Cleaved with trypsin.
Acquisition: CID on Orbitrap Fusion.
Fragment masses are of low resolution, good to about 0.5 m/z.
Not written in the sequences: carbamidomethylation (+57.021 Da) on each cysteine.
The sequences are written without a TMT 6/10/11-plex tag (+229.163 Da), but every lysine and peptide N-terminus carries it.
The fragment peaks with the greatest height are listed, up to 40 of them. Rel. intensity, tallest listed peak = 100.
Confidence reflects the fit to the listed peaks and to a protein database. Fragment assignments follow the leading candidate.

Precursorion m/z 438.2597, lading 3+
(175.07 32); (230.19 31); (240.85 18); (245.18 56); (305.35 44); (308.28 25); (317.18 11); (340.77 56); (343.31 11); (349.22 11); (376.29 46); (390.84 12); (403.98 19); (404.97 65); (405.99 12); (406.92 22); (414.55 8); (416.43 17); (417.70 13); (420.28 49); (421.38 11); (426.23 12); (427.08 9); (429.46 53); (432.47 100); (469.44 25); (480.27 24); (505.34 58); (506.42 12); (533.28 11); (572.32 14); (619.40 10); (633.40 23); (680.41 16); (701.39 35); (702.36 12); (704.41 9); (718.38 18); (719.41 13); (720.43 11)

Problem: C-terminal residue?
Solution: The residue is lysine (K).

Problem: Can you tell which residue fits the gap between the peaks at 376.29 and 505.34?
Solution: Measured gap 129.05 versus residue mass 129.04: a match to glutamate (E).

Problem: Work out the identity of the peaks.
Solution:
prec-H2O+++: 432.47
b5++: 404.97
y2: 505.34
b4++: 340.77
y1: 376.29
b3++: 305.35
b6++: 469.44
b2: 480.27
y3: 633.40
b2++: 240.85
b4: 680.41
y5++: 417.70
y2 iso1: 506.42
y3++: 317.18
b1: 343.31
y4: 704.41

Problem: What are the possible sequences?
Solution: LHEAQEK
Estimated confidence: 99%

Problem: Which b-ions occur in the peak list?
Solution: b1, b2, b3, b4, b5 and b6.

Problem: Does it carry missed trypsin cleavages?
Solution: No missed cleavages.

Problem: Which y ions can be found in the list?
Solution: y1, y2, y3, y4 and y5.